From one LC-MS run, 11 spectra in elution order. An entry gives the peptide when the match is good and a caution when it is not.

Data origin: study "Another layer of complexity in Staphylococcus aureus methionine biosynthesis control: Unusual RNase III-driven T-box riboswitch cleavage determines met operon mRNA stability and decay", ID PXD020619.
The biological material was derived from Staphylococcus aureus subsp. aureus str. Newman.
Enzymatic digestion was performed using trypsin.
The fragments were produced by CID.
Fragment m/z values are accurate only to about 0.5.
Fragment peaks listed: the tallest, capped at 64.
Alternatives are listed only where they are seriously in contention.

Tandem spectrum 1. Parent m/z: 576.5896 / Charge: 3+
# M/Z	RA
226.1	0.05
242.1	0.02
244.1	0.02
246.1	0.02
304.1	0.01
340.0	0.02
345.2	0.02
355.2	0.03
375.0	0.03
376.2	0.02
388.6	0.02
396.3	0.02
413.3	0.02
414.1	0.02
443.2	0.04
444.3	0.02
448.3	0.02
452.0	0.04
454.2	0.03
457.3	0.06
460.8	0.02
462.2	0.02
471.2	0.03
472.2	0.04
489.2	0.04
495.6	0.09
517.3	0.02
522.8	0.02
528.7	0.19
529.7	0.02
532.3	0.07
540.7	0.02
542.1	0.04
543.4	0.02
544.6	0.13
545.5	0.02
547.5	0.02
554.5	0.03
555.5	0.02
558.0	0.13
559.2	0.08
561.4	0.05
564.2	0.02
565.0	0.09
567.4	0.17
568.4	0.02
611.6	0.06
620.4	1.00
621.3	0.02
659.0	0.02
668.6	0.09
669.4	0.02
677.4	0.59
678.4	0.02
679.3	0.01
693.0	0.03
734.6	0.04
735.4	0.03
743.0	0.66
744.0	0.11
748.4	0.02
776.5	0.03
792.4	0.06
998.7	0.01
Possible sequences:
#1 GSVMNPNDHPHGGGEGR(+10.01) - confident, 99%
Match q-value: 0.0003; Source protein: Large ribosomal subunit protein uL2 (rplB, A6QJ89); Taxon: Staphylococcus aureus
Annotated peaks: 620.4 -> y12(2+), 743.0 -> y14(2+), 677.4 -> y13(2+), 528.7 -> y15(3+), 558.0 -> y16(3+) or a6, 495.6 -> y14(3+), 668.6 -> y13-18(2+) or y13-17(2+), 457.3 -> y9(2+), 792.4 -> y15(2+), 226.1 -> b3-18, 489.2 -> b5, 472.2 -> b5-17, 776.5 -> y8, 375.0 -> b4, 471.2 -> b5-18, 388.6 -> y8(2+), 244.1 -> b3, 242.1 -> y2

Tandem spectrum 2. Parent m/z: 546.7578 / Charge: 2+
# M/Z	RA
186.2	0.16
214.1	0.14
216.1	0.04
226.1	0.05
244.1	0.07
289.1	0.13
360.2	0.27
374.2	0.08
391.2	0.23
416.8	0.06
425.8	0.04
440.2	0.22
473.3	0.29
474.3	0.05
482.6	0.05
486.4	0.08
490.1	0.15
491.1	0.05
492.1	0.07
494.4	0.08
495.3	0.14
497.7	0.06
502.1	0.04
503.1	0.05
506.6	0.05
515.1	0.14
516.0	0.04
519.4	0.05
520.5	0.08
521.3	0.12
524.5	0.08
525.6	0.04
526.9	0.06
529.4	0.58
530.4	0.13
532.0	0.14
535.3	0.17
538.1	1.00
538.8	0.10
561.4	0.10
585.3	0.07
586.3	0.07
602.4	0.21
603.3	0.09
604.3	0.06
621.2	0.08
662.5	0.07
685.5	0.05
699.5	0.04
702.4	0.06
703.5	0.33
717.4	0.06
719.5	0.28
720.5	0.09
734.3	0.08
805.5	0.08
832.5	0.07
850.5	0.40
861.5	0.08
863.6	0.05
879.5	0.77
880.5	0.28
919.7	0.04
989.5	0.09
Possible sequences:
#1 (+57.02)-GVC(+57.02)GTAVSER - leaning, 70%
Annotated peaks: 538.1 -> parent-18(2+), 879.5 -> y8, 473.3 -> y4-17, 719.5 -> y7, 880.5 -> y8 isotope, 360.2 -> y7(2+), 391.2 -> y3, 440.2 -> y8(2+), 186.2 -> a2, 490.1 -> y4, 532.0 -> b5, 214.1 -> b2, 561.4 -> y5, 720.5 -> y7 isotope, 585.3 -> b6-18, 491.1 -> y4 isotope, 474.3 -> y4-17 isotope

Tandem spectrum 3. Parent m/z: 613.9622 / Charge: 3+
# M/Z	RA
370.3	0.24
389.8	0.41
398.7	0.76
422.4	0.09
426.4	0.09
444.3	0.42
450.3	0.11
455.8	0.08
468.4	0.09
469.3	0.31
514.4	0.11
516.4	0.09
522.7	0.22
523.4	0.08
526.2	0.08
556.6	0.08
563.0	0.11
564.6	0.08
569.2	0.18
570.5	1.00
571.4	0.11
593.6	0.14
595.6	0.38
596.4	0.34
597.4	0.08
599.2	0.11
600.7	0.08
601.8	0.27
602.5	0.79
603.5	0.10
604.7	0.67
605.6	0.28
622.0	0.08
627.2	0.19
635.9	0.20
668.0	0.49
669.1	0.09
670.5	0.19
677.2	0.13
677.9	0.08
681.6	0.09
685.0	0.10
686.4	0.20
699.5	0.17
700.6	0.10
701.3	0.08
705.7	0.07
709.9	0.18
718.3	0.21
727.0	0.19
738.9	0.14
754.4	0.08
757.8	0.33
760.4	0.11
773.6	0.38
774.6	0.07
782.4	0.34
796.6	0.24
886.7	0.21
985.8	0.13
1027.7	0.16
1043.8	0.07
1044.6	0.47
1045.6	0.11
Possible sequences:
#1 LYQR(+10.01)EDDNPETVANR(+10.01) - confident, 99%
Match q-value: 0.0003; Source protein: Adenylate kinase (adk, P65201); Taxon: Staphylococcus aureus
Annotated peaks: 570.5 -> y5, 398.7 -> y7(2+), 1044.6 -> b8, 782.4 -> y13(2+), 469.3 -> y4, 796.6 -> y7, 370.3 -> y3, 686.4 -> b11(2+), 727.0 -> b12-18(2+), 699.5 -> y6, 571.4 -> y5 isotope, 1045.6 -> b8 isotope, 455.8 -> y8(2+)

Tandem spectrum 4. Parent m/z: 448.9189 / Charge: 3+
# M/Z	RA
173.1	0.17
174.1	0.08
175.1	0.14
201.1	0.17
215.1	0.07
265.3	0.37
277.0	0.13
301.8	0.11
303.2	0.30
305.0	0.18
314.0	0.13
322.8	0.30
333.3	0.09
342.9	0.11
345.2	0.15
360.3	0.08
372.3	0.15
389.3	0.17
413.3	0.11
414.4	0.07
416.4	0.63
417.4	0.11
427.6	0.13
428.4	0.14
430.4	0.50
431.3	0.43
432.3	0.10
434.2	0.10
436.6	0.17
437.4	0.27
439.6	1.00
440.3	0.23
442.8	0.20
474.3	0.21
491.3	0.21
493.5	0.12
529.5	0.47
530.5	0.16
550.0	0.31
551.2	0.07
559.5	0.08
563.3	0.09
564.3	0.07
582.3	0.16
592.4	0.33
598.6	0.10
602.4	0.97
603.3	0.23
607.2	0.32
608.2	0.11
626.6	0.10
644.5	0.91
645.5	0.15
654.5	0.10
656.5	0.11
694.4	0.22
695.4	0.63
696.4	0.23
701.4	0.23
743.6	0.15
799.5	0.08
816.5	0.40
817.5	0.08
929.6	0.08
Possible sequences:
#1 (+57.02)-RMEQVDLIKR - leaning, 70%
Annotated peaks: 602.4 -> b4, 644.5 -> y5, 416.4 -> y3, 529.5 -> y4, 816.5 -> b6, 265.3 -> y4(2+), 322.8 -> y5(2+), 303.2 -> y2, 701.4 -> b5, 603.3 -> b4 isotope, 474.3 -> b3, 436.6 -> y7(2+), 173.1 -> b2(2+), 530.5 -> y4 isotope, 645.5 -> y5 isotope, 345.2 -> b2, 372.3 -> y6(2+), 743.6 -> y6, 175.1 -> y1, 301.8 -> b4(2+), 417.4 -> y3 isotope, 817.5 -> b6 isotope, 929.6 -> b7, 799.5 -> b6-17

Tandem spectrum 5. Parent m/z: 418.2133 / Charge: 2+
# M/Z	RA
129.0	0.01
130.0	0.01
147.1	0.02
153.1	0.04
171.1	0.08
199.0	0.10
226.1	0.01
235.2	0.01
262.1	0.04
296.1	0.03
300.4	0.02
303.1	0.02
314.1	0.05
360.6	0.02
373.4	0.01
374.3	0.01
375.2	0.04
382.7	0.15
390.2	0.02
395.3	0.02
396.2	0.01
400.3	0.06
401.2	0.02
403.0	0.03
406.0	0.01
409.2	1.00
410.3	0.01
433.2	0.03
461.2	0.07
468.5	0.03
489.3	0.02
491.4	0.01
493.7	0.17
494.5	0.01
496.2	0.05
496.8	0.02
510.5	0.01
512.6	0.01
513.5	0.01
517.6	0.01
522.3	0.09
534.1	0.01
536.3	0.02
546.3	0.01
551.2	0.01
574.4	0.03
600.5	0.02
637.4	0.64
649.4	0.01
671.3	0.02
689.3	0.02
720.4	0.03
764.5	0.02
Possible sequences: unassigned

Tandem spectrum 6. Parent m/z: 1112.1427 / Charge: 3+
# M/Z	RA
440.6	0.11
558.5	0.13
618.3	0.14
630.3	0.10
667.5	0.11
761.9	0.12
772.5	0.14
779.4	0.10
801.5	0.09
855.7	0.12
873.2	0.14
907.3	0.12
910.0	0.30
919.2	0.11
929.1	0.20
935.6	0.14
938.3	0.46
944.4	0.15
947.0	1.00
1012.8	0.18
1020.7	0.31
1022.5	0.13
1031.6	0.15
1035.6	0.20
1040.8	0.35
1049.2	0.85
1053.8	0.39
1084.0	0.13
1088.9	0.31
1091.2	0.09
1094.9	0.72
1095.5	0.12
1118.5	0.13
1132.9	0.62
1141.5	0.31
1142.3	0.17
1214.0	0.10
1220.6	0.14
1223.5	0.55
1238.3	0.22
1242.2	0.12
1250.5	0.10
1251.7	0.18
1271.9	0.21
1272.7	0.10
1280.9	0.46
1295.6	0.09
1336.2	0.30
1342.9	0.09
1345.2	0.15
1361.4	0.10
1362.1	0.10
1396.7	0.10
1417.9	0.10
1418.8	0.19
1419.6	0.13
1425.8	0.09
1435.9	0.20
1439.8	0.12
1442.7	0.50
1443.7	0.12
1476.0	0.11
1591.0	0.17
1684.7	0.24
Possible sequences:
#1 QQNEFQDYGQGFGGQQSGQNNSYNNSSNTK(+8.01) - fairly confident, 90%
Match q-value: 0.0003; Source protein: Single-stranded DNA-binding protein (NWMN_0358, A0A0H3K684); Taxon: Staphylococcus aureus
Annotated peaks: 947.0 -> y18(2+), 1049.2 -> y20(2+), 1223.5 -> y23(2+), 1442.7 -> b12, 1280.9 -> y24(2+), 1053.8 -> b8, 1141.5 -> y22(2+), 1020.7 -> y19(2+), 1684.7 -> b15, 1271.9 -> y24-18(2+), 1035.6 -> b8-18, 1435.9 -> y13, 1591.0 -> b29(2+), 935.6 -> y8, 1220.6 -> b10-18, 772.5 -> y7, 1022.5 -> y9, 761.9 -> y14(2+), 1443.7 -> b12 isotope, 1439.8 -> b26(2+), 907.3 -> b16(2+), 1250.5 -> y11, 630.3 -> b5-17, 1091.2 -> b20-18(2+), 1295.6 -> b11, 1425.8 -> b12-17

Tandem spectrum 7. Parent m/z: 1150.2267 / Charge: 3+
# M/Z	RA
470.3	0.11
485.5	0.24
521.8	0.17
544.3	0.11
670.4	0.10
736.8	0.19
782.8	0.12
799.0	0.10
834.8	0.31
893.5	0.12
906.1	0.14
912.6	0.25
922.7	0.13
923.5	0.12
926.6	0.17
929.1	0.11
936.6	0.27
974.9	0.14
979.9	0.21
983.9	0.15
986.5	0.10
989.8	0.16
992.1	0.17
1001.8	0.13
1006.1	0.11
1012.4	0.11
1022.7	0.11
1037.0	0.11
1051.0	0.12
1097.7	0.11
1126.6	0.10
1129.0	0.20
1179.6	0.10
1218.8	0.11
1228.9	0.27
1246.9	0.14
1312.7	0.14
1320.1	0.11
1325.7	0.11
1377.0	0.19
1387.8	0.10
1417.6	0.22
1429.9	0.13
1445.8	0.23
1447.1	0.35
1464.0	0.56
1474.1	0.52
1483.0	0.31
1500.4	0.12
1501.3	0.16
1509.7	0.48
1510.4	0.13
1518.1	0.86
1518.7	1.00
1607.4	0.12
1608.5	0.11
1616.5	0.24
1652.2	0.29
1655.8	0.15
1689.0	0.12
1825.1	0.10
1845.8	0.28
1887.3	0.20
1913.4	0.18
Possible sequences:
#1 TIVFN(+0.98)TNHQELDGSETVVSGASC(+57.02)TTNSLAPVAK - doubtful, 35%
#2 TIVFNTN(+0.98)HQELDGSETVVSGASC(+57.02)TTNSLAPVAK - doubtful, 35%
#3 TIVFNTNHQ(+0.98)ELDGSETVVSGASC(+57.02)TTNSLAPVAK - doubtful, 10%
Annotated peaks for the leading candidate: 1518.1 -> b29(2+), 1464.0 -> y15, 1474.1 -> b28-18(2+), 1509.7 -> b29-18(2+), 1483.0 -> b28(2+), 1652.2 -> b32(2+), 485.5 -> y5, 1616.5 -> b31(2+), 1887.3 -> b17, 1377.0 -> y14, 1001.8 -> y10, 1325.7 -> b25(2+)

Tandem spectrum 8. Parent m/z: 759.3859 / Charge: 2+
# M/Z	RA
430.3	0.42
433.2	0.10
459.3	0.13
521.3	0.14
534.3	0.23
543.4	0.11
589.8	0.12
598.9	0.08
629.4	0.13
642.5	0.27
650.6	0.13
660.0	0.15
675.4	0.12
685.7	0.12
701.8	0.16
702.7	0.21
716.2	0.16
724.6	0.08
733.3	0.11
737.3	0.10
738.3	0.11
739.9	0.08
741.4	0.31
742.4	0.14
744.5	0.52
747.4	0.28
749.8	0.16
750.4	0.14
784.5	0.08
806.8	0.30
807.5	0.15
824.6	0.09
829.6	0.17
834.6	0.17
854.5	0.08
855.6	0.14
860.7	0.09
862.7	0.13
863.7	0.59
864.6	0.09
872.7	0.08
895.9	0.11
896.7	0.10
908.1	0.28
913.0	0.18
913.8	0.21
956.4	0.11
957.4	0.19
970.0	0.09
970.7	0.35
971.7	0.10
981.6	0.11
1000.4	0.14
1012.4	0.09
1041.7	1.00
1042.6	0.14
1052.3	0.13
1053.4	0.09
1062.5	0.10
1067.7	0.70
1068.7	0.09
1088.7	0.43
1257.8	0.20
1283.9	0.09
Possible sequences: no peptide assigned

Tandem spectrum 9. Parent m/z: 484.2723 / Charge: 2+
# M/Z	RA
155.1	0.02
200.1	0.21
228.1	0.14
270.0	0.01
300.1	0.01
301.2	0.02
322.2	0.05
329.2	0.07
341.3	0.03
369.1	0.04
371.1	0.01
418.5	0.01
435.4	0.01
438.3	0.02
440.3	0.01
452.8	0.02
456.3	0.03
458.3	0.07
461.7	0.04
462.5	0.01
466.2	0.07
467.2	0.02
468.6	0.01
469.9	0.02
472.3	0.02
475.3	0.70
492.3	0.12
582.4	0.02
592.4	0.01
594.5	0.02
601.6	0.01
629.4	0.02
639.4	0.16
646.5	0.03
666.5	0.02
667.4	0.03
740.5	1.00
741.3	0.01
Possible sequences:
#1 (+57.02)-GITFGLFR - leaning, 65%
Annotated peaks: 740.5 -> y6, 475.3 -> parent-18(2+), 200.1 -> a2, 639.4 -> y5, 228.1 -> b2, 492.3 -> y4, 458.3 -> b4-18, 329.2 -> b3, 322.2 -> y2, 646.5 -> b6, 741.3 -> y6 isotope

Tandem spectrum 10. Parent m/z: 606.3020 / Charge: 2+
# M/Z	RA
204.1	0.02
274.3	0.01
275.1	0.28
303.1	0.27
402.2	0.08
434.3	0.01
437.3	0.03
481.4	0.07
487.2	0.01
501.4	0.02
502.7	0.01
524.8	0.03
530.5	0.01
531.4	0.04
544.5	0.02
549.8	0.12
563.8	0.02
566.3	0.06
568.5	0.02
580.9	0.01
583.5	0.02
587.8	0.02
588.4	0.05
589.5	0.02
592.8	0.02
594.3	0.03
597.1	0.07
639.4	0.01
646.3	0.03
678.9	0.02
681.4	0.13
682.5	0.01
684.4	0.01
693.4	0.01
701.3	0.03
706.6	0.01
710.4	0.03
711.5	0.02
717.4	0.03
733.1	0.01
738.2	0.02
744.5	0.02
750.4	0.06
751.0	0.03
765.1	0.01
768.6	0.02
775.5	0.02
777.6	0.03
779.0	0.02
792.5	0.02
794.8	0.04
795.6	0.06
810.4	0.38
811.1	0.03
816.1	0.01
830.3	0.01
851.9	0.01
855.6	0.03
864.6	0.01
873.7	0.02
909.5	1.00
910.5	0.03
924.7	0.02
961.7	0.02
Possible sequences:
#1 (+26.02)-IYVEDEYVR - leaning, 65%
Annotated peaks: 909.5 -> y7, 810.4 -> y6, 275.1 -> a2, 303.1 -> b2, 681.4 -> y5, 402.2 -> b3, 566.3 -> y4, 531.4 -> b4, 437.3 -> y3, 646.3 -> b5, 792.5 -> y6-18, 682.5 -> y5 isotope

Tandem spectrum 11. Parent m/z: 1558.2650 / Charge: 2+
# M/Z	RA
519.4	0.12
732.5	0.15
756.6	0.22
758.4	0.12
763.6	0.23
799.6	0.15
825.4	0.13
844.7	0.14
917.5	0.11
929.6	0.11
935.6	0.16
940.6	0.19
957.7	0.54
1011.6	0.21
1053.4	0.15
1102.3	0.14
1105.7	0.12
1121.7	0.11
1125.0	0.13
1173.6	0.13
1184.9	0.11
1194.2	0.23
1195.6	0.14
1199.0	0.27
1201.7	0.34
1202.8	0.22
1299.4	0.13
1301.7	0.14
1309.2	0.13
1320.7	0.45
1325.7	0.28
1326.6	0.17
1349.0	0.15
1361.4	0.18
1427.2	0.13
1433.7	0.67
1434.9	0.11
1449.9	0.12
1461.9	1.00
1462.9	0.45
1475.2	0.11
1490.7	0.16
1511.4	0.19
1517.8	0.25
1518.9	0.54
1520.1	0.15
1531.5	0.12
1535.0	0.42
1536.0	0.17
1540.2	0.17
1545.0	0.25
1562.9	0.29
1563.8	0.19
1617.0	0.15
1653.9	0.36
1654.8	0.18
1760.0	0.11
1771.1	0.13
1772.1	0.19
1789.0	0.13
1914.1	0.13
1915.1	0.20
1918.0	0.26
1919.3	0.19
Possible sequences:
#1 RSENGVISNPFFLTPEESVYEAEALMGK picked at isotope +1 - fairly confident, 90%
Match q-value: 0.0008; Source protein: Inosine-5'-monophosphate dehydrogenase (guaB, P65169); Taxon: Staphylococcus aureus
Annotated peaks: 1461.9 -> b13, 957.7 -> b9 or y17(2+), 1320.7 -> a12, 1462.9 -> b13 isotope, 1535.0 -> a14, 1653.9 -> y15, 1201.7 -> b11, 1562.9 -> b14, 1918.0 -> b17, 1545.0 -> b14-18, 756.6 -> b7, 1202.8 -> b11 isotope, 1011.6 -> y9, 1563.8 -> b14 isotope, 1772.1 -> b16-17, 940.6 -> b9-17, 1654.8 -> y15 isotope, 1789.0 -> b16, 1771.1 -> b16-18, 1914.1 -> y17, 519.4 -> y5, 929.6 -> a9